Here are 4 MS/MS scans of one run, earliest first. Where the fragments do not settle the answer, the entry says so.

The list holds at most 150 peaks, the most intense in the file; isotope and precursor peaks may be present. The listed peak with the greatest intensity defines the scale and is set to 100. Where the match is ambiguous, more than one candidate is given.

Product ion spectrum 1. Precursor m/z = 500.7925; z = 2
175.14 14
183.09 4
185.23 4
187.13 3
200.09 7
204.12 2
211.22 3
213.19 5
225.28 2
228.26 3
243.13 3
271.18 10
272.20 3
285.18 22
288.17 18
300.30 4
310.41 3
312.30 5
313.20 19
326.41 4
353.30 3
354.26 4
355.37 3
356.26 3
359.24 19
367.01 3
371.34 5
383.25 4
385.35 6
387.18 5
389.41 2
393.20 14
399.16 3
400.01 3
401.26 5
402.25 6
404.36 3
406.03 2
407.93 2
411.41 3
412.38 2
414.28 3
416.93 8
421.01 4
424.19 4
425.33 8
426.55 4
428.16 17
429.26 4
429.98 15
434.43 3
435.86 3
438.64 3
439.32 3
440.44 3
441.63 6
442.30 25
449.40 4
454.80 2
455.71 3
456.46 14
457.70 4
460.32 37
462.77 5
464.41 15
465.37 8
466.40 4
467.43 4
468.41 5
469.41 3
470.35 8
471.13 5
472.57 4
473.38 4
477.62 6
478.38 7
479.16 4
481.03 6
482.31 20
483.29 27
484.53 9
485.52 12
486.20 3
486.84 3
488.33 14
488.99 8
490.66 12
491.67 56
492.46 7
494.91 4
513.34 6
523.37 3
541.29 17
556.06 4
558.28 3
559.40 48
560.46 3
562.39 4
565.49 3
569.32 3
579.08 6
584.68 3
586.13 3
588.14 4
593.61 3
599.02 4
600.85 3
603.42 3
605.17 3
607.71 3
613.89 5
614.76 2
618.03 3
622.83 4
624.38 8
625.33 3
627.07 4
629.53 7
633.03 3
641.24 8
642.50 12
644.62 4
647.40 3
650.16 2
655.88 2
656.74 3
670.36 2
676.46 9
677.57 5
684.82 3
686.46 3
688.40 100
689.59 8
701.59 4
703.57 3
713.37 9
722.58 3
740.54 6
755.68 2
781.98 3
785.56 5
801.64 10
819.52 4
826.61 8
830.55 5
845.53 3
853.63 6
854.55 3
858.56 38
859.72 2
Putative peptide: AAGLEVTAIR
Certainty: near certain
Next best: -
Matched intensity: 45% | Taxon: Bacillus subtilis | Neutral mass: 999.570 Da
Peaks accounted for:
| m/z | ion |
|---|---|
| 175.14 | y1 |
| 200.09 | b3 |
| 271.18 | y2-17 or y5-18^2+ |
| 285.18 | a4 |
| 288.17 | y2 |
| 313.20 | b4 |
| 359.24 | y3 |
| 429.98 | y8^2+ |
| 442.30 | b5 |
| 460.32 | y4 |
| 491.67 | prec-18^2+ |
| 541.29 | b6 |
| 559.40 | y5 |
| 560.46 | y5 M+1 |
| 624.38 | b7-18 |
| 625.33 | b7-18 M+1 |
| 642.50 | b7 |
| 688.40 | y6 |
| 689.59 | y6 M+1 |
| 713.37 | b8 |
| 801.64 | y7 |
| 858.56 | y8 |
| 859.72 | y8 M+1 |

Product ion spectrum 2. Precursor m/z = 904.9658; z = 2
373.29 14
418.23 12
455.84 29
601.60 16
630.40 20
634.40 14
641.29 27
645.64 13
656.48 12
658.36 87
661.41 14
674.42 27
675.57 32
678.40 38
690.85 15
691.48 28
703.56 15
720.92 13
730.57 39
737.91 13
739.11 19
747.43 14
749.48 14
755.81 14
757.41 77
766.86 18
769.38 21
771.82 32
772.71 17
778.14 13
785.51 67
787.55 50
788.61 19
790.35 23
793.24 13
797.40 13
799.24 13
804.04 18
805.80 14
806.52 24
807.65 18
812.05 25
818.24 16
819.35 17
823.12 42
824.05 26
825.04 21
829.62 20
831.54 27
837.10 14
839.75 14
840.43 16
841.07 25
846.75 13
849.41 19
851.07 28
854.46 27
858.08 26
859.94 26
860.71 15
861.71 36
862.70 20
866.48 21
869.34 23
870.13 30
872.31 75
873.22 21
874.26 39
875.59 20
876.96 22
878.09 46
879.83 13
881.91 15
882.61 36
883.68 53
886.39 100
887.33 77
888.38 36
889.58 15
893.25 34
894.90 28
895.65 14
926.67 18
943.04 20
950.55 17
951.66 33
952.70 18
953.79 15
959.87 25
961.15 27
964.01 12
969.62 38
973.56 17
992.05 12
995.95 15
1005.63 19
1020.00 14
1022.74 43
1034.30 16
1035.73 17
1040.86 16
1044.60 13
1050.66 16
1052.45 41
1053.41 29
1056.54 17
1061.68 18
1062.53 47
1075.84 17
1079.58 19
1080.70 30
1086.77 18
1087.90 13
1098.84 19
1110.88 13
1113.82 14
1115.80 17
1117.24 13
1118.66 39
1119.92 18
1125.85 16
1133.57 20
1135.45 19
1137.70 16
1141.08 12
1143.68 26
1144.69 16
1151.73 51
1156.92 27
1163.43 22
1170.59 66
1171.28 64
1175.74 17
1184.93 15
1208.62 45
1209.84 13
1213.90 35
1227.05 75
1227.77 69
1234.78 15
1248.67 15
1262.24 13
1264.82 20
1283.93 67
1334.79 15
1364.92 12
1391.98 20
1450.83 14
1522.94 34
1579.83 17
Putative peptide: TKE(cam)EIEQFLTDSLAK
Certainty: long shot
Next best: TKEE(cam)IEQFLTDSLAK (long shot); TKEEIEQFLTD(cam)SLAK (long shot)
Neutral mass: 1807.917 Da
Peaks accounted for, assuming the first:
| m/z | ion |
|---|---|
| 418.23 | y4 |
| 634.40 | y6 |
| 641.29 | b5-17 |
| 658.36 | b5 |
| 747.43 | y7 |
| 787.55 | b6 |
| 788.61 | b6 M+1 |
| 1022.74 | y9 |
| 1044.60 | b8-18 |
| 1062.53 | b8 |
| 1151.73 | y10 |
| 1175.74 | b9 |
| 1264.82 | y11 |
| 1579.83 | y13 |

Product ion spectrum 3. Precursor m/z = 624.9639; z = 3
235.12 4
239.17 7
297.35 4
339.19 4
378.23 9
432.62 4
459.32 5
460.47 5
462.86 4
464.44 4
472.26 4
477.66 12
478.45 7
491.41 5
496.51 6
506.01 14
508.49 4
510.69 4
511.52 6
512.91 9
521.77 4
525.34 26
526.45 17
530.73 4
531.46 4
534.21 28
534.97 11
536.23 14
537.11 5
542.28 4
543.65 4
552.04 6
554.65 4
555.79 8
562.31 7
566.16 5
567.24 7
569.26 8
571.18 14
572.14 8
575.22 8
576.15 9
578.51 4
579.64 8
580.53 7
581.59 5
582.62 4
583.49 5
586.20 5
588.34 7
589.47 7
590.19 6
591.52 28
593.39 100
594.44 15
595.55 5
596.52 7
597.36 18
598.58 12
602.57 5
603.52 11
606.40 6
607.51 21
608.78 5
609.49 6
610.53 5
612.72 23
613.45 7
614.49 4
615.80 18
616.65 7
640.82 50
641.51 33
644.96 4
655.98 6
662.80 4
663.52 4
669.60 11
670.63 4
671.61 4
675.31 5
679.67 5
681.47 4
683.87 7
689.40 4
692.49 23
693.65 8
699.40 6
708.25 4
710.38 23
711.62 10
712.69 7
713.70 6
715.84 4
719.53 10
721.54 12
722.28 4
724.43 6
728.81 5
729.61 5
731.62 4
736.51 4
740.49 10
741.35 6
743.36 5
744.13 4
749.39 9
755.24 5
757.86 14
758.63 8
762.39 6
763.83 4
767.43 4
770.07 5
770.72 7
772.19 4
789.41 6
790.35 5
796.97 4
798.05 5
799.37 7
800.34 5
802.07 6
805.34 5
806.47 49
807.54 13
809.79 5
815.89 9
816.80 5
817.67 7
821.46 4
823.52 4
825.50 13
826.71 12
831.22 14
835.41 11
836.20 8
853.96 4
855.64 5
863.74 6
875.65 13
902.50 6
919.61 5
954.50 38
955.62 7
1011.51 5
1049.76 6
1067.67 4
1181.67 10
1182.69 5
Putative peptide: HAC(cam)DILDELNVPYE(cam)K
Certainty: likely
Next best: -
Neutral mass: 1871.870 Da
Peaks accounted for:
| m/z | ion |
|---|---|
| 477.66 | b8^2+ |
| 534.21 | b9^2+ |
| 591.52 | b10^2+ |
| 593.39 | y4 |
| 594.44 | y4 M+1 |
| 597.36 | b5 |
| 640.82 | b11^2+ |
| 692.49 | y5 |
| 693.65 | y5 M+1 |
| 710.38 | b6 |
| 806.47 | y6 |
| 807.54 | y6 M+1 |
| 825.50 | b7 |
| 919.61 | y7 |
| 954.50 | b8 |
| 955.62 | b8 M+1 |
| 1067.67 | b9 |
| 1181.67 | b10 |
| 1182.69 | b10 M+1 |

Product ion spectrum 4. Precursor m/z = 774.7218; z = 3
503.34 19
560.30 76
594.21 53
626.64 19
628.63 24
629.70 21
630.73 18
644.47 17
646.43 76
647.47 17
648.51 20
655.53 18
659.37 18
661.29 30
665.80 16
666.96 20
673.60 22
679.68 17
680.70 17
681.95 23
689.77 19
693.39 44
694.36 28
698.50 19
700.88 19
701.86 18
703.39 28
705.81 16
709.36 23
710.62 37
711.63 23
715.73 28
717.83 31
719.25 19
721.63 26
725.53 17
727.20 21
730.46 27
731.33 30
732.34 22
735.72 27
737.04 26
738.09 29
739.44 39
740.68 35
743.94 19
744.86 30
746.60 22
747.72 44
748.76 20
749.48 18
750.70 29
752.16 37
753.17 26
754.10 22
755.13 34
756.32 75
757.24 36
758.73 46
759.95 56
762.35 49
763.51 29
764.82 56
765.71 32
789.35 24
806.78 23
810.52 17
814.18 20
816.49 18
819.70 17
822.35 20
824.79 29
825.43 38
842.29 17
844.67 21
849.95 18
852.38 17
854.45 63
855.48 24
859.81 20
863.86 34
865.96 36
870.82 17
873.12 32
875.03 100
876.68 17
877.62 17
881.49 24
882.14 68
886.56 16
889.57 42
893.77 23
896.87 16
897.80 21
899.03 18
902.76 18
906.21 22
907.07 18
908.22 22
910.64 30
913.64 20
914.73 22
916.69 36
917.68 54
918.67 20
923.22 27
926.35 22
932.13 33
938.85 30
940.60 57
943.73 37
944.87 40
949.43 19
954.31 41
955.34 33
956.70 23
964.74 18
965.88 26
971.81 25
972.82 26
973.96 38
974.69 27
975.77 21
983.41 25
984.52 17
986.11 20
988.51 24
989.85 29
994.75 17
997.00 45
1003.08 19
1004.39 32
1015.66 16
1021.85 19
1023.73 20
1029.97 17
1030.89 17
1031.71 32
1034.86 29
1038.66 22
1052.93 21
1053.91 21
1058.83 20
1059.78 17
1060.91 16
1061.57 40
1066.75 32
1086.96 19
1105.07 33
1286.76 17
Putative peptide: ISQ(deam)LMEAEQRMSMLIGELNK
Certainty: very likely
Next best: -
Matched intensity: 20% | Taxon: Bacillus subtilis | Neutral mass: 2321.144 Da
Peaks accounted for:
| m/z | ion |
|---|---|
| 503.34 | y4 |
| 560.30 | y5 |
| 594.21 | b10^2+ |
| 646.43 | y11^2+ |
| 703.39 | b6 or b12^2+ |
| 710.62 | y12^2+ |
| 810.52 | y14^2+ |
| 825.43 | b14^2+ |
| 875.03 | y15^2+ |
| 882.14 | b15^2+ |
| 910.64 | b16^2+ |
| 917.68 | y8 |
| 918.67 | y8 M+1 |
| 940.60 | y16^2+ |
| 997.00 | y17^2+ |
| 1004.39 | y9 |
| 1031.71 | b18^2+ |
| 1061.57 | y18^2+ |
| 1105.07 | y19^2+ |

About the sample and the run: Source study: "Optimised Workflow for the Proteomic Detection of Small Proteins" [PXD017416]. The biological material was derived from Bacillus subtilis subsp. subtilis str. 168. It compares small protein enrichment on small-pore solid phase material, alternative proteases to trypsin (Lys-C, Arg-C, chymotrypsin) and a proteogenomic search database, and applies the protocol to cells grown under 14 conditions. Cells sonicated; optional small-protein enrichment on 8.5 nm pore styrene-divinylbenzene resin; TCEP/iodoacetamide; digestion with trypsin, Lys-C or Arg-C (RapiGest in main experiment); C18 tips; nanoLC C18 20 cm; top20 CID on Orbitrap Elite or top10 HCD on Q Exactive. Conditions of this sample: strain: 168 trp+; material: cells (intracellular proteins); extract: Lys-C digest; method: LTQ Orbitrap Elite, CID. The protease here was trypsin. Precursors were fragmented using CID. MS2 resolution: low (0.5 m/z tolerance).